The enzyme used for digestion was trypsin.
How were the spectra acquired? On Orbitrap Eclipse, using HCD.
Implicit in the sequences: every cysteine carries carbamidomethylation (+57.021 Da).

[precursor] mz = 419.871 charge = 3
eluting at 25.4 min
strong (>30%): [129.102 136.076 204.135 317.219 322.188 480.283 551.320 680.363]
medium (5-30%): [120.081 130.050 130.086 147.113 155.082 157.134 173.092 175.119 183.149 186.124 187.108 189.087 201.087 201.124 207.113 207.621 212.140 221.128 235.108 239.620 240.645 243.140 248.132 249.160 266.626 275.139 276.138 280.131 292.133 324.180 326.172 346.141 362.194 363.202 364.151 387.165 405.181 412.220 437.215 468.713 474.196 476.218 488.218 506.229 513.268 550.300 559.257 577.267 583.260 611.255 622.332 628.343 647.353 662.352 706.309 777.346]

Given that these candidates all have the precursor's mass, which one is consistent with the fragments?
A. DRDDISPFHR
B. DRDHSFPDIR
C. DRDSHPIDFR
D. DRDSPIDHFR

C, peptide DRDSHPIDFR. The counts of b and y ions that match are 2 for A, 5 for B, 10 for C and 5 for D.

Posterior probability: 99%
Assignments: {"imm(F)": 120.081, "y1": 175.119, "y2": 322.188, "y5(2+)": 324.180, "b6-17(2+)": 346.141, "b3": 387.165, "y3": 437.215, "b8(2+)": 468.713, "b4": 474.196, "y4": 550.300, "a5": 583.260, "b5": 611.255, "y5": 647.353}
Another precursor seems to contribute: M(ox)KETAEAYLGK, charge 3, m/z 419.55; its peaks: y1 147.113, y2 204.135, b2 276.138, y3 317.219, b3 405.181, y4 480.283, b4 506.229, y5 551.320, b5 577.267, y6 680.363, b6 706.309, b7 777.346